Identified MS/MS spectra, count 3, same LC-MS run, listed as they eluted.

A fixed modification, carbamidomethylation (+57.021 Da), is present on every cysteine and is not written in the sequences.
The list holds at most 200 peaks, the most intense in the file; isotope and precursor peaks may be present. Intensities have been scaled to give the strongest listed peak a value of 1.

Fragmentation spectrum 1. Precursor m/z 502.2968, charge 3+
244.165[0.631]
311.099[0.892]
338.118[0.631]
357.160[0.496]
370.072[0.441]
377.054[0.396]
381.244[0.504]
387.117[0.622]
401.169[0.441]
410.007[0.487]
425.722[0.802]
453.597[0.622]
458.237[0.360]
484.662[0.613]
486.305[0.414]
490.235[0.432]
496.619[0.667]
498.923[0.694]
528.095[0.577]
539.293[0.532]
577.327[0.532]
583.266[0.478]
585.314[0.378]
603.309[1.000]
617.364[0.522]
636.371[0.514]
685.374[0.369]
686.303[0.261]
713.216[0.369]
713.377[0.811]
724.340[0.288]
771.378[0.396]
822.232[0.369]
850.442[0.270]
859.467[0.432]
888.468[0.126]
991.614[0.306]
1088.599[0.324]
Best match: RANTAAQHLGLKPK (probable)
Formula: C65H113N23O18 | Measured neutral mass: 1503.869 Da | Order not shown by the fragments: R1-A5, L9-K12, P13-K14
Annotation: y2 244.17, y9 991.61, b6 585.31, b7 713.38, b8 850.44, b8^2 425.72, parent-NH3^3 496.62

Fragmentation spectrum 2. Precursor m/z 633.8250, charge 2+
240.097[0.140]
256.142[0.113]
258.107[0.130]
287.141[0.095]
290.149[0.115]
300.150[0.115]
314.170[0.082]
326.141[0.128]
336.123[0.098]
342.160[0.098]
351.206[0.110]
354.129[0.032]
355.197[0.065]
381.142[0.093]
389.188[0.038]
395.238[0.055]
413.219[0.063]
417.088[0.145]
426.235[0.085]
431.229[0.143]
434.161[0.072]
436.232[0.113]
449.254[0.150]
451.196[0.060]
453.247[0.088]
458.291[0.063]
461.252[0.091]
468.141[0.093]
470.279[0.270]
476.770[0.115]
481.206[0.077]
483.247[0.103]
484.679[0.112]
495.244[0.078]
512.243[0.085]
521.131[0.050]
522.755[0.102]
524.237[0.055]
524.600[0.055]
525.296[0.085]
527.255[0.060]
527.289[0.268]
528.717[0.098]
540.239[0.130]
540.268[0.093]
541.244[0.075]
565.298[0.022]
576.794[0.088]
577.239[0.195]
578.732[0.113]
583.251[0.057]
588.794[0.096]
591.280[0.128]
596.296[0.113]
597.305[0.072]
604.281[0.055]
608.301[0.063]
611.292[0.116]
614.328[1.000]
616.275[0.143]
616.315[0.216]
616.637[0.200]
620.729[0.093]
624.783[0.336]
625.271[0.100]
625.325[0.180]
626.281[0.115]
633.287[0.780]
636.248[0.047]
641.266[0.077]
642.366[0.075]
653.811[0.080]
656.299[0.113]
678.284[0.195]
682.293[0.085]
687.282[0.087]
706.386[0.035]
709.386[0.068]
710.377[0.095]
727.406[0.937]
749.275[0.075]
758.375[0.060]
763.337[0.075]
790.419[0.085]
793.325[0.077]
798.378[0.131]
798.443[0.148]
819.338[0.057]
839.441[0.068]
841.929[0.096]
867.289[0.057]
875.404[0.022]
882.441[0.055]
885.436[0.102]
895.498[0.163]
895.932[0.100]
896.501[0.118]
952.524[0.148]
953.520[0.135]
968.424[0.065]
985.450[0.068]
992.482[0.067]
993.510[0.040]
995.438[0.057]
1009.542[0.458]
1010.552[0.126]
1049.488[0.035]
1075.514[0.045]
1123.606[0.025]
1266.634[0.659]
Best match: EQGGPALSGPPTR (secure)
Formula: C53H87N17O19 | Measured neutral mass: 1265.635 Da | Order not shown by the fragments: E1-Q2, P10-R13
Annotation: y4 470.28, y5 527.29, y6 614.33, y7 727.41, y8 798.44, y9 895.50, y10 952.52, y10^2 476.77, y11 1009.54, b2 258.11, b6 540.24, y4-NH3 453.25, y7-H2O 709.39, y7-NH3 710.38, y7-H2O^2 355.20, b2-H2O 240.10, b5-H2O 451.20, b12-NH3 1075.51, a6 512.24, parent 1266.63, internal PALSG 426.24, b6 iso1 541.24, y9 iso1 896.50, y10 iso1 953.52, y11 iso1 1010.55

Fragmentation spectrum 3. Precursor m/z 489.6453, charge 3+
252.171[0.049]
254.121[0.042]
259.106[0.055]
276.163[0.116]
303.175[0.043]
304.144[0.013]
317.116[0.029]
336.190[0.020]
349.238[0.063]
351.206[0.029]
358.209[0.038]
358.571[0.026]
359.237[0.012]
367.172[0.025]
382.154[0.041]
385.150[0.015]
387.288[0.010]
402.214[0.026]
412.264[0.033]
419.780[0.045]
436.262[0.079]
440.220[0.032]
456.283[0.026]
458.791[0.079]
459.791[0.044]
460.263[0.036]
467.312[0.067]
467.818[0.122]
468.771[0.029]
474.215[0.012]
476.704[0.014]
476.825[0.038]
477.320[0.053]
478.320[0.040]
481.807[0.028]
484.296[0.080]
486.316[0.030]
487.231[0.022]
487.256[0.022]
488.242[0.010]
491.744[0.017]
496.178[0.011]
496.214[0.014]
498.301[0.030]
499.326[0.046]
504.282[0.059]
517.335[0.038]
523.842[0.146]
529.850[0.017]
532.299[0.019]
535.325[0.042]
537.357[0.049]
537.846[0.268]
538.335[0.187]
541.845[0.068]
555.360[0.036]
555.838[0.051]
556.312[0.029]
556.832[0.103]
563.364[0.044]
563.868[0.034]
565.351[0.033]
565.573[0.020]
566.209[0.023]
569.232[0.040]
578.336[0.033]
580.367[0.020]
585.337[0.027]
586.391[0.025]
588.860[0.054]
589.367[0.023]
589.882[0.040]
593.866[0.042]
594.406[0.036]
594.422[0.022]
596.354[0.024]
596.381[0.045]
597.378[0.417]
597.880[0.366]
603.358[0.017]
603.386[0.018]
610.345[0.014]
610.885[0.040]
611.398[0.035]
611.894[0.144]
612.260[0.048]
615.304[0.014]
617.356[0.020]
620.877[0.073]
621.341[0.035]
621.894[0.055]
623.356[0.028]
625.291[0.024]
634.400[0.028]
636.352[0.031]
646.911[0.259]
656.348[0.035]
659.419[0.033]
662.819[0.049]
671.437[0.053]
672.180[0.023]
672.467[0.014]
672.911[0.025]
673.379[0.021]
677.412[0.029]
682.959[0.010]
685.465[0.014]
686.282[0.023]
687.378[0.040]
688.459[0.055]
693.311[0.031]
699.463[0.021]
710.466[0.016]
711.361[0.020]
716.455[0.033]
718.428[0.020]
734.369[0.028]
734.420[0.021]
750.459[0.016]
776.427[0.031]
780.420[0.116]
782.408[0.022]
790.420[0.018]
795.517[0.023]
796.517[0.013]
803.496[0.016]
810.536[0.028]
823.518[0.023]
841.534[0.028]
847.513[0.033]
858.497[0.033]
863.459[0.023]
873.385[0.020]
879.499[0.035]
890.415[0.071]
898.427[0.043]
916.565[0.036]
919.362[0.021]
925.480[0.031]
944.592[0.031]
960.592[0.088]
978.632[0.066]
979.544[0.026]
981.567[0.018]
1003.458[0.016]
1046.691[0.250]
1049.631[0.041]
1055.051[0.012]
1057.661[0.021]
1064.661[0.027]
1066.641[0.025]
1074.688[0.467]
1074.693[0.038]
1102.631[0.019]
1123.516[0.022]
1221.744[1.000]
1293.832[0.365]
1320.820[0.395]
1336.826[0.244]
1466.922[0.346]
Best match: LIDRPIRPLFVK (secure)
Formula: C70H119N19O15 | Measured neutral mass: 1465.914 Da | Order not shown by the fragments: P5-R7, P8-L9
Annotation: y5 603.39, y9^2 563.36, y10^2 620.88, y11^2 677.41, b4 498.30, b9 1074.69, b9^2 537.85, b10 1221.74, b11 1320.82, y11-NH3 1336.83, b5-NH3 578.34, b7-NH3 847.51, b9-NH3 1057.66, parent 1466.92, internal PLF 358.21, y9^2 iso1 563.87

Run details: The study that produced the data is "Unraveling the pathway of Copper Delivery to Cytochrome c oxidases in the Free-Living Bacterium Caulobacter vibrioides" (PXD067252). The sample analysed here came from Caulobacter vibrioides NA1000. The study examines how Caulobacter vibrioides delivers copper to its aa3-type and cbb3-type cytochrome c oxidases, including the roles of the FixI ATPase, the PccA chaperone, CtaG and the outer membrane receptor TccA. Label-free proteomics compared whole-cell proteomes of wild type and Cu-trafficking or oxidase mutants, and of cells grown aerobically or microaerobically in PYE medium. Recorded for this sample: strain: NA1000; material: whole cells. Enzyme: trypsin. The mass spectrometer used for acquisition was timsTOF Pro.